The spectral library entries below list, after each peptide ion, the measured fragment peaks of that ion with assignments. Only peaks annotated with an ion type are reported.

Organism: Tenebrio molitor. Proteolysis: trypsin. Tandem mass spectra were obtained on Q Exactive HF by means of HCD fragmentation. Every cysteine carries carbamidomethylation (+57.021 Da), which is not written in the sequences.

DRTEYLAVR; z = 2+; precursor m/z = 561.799
1) 112.0872|805 imm(R-NH3)
2) 136.0758|5272 imm(Y)
3) 158.0923|1660 y1-NH3
4) 175.1192|10000 y1
5) 255.1088|2024 b2-NH3
6) 257.1609|1077 y2-NH3
7) 272.1351|1191 b2
8) 495.7730|1193 y8-NH3++
9) 504.2874|9489 y8++
10) 552.7943|1305 precursor-H2O++
11) 553.2875|2496 precursor-NH3++
12) 621.3722|2094 y5
13) 732.4014|983 y6-H2O
14) 750.4122|1396 y6
15) 778.3731|1574 b6
16) 821.4150|797 a7
17) 834.4329|1175 y7-NH3
18) 849.4123|3062 b7
19) 851.4632|3054 y7
Assignment confidence: 0.99

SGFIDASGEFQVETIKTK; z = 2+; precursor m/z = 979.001
1) 120.0812|10000 imm(F)
2) 129.1024|7456 y1-H2O
3) 130.0864|1464 y1-NH3
4) 147.1132|4067 y1
5) 292.1294|8936 b3
6) 376.2578|1467 y3
7) 489.3387|1740 y4
8) 502.2308|1477 b5-H2O
9) 590.3881|1591 y5
10) 719.4318|1436 y6
11) 1093.6128|1716 y9
12) 1279.6844|4041 y11
13) 1366.7104|4734 y12
14) 1437.7434|2428 y13
15) 1552.7916|3345 y14
16) 1564.7452|1305 b15-NH3
Assignment confidence: 0.99

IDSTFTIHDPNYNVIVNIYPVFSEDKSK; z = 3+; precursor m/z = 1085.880
1) 120.0811|3047 imm(F)
2) 129.1025|1490 y1-H2O
3) 136.0759|2988 imm(Y)
4) 147.1129|1133 y1
5) 169.1337|885 int PV-CO
6) 197.1283|976 int PV
7) 200.1397|1109 int NI-CO
8) 213.1594|1073 int VI
9) 214.1188|2189 int NV
10) 228.1344|1186 int NI
11) 229.1174|1210 b2
12) 327.2029|2477 int NVI
13) 362.2402|892 y3
14) 518.7681|995 y9++
15) 600.3037|948 y10++
16) 675.3020|1425 int PVFSED
17) 693.3438|1816 y6
18) 694.3184|1051 b12-NH3++
19) 751.3384|999 b13-NH3++
20) 759.8486|3025 b13++
21) 800.3749|958 b14-H2O++
22) 800.8732|1597 b14-NH3++
23) 809.3825|3960 b14++
24) 840.4054|2600 y7
25) 915.4607|1045 b8
26) 939.4822|829 y8
27) 1030.4883|1829 b9
28) 1036.5319|10000 y9
29) 1199.5956|6484 y10
30) 1312.6804|1235 y11
31) 1426.7241|2781 y12
32) 1518.6827|858 b13
33) 1525.7933|2139 y13
34) 1617.7533|1223 b14
Assignment confidence: 0.99

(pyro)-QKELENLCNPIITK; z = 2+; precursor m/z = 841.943
1) 129.1024|10000 y1-H2O
2) 130.0865|2380 y1-NH3
3) 147.1128|5790 y1
4) 183.1489|2096 int PI-CO
5) 197.1285|1060 int IT-H2O
6) 211.1440|1171 int PI
7) 212.1027|992 int NP
8) 215.1392|1717 int IT
9) 222.1241|1363 b2-H2O
10) 230.1503|2057 y2-H2O
11) 240.1339|4673 b2
12) 243.1344|985 int EL
13) 248.1607|9592 y2
14) 324.2287|1057 int PII
15) 351.1664|5050 b3-H2O
16) 361.2449|5003 y3
17) 369.1755|4953 b3
18) 482.2624|3155 b4
19) 485.2146|1284 int LCNP
20) 571.3833|5650 y5
21) 593.2938|1151 b5-H2O
22) 611.3025|2711 b5
23) 685.4250|2850 y6
24) 708.3236|1894 b6-NH3
25) 821.4072|1408 b7-NH3
26) 833.4316|1239 precursor-NH3++
27) 838.4367|1501 b7
28) 845.4565|5020 y7
29) 958.5397|3169 y8
30) 1072.5829|5475 y9
31) 1095.4866|1114 b9-NH3
32) 1112.5033|4239 b9
33) 1183.6265|1305 y10-H2O
34) 1201.6283|3796 y10
35) 1314.7167|1334 y11
36) 1322.6453|1520 b11
Assignment confidence: 0.99

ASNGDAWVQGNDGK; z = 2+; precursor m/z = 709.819
1) 129.1024|10000 y1-H2O
2) 130.0867|1111 y1-NH3
3) 131.0816|2576 a2
4) 147.1128|1901 y1
5) 159.0763|1421 b2
6) 159.0922|1438 imm(W)
7) 204.1345|2821 y2
8) 287.0988|1572 int NGD
9) 319.1604|1238 y3
10) 427.1549|1144 b5-H2O
11) 428.1426|1065 b5-NH3
12) 433.2047|844 y4
13) 445.1656|819 b5
14) 490.2262|6363 y5
15) 600.2751|1574 y6-H2O
16) 601.2584|5161 y6-NH3
17) 618.2849|3793 y6
18) 700.3244|896 y7-NH3
19) 717.3531|7275 y7
20) 903.4326|4519 y8
21) 974.4711|2598 y9
22) 1089.5039|1171 y10
23) 1146.5181|1753 y11
Assignment confidence: 0.99